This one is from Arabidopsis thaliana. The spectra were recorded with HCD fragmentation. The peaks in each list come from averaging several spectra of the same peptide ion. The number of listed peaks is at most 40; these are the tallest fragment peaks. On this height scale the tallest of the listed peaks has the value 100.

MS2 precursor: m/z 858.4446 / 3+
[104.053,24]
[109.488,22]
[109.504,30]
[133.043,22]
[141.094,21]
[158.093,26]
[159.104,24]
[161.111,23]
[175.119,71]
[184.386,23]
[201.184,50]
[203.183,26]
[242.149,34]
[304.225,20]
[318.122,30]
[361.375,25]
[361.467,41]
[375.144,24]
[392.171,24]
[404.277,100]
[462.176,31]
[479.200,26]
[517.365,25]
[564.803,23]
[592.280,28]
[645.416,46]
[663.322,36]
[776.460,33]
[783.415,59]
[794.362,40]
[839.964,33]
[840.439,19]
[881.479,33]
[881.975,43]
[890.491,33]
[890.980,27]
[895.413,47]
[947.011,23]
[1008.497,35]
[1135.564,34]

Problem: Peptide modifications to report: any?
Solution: Yes. Present: an iTRAQ 8-plex tag on the N-terminus and carbamidomethylation on C18.

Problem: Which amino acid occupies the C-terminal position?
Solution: Arginine (R)

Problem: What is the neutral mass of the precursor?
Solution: Using (m/z − 1.00728) × 3, the mass is 2572.312 Da.

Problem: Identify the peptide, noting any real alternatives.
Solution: (+304.21)-VLQMLRDEFELTMALSGC(+57.02)R (0.99)

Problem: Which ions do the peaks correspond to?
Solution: 404.277 -> b1, 175.119 -> y1, 783.415 -> b10 2+, 895.413 -> y8, 645.416 -> b3, 881.975 -> b12-NH3 2+, 794.362 -> y7, 663.322 -> y6, 1008.497 -> y9, 242.149 -> internal LQ, 881.479 -> b12-H2O 2+, 776.460 -> b4, 890.491 -> b12 2+, 839.964 -> b11 2+, 462.176 -> y4-NH3, 318.122 -> y2-NH3, 592.280 -> y5, 890.980 -> b12 2+ iso1, 158.093 -> y1-NH3, 479.200 -> y4, 517.365 -> b2, 392.171 -> y3, 104.053 -> M immonium, 375.144 -> y3-NH3, 947.011 -> b13-H2O 2+, 133.043 -> C(cam) immonium